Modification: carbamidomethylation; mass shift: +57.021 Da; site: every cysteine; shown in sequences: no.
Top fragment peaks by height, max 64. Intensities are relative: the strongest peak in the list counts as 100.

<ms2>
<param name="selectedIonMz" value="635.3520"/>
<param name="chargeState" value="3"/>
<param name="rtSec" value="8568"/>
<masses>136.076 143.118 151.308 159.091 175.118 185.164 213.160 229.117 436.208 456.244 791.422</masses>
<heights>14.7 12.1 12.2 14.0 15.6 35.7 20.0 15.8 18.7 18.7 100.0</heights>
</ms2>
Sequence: LVVENILAFNPSFWVR [weak, 60%]
Fragment annotation:
imm W: 159.091
y1: 175.118
a2: 185.164
b2: 213.160
int(VE): 229.117
int(VENI): 456.244
y6: 791.422

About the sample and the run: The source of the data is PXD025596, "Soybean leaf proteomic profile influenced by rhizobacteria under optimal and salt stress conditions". Origin (species): Glycine max. Proteolysis: trypsin. Mass spectrometer: Q Exactive HF.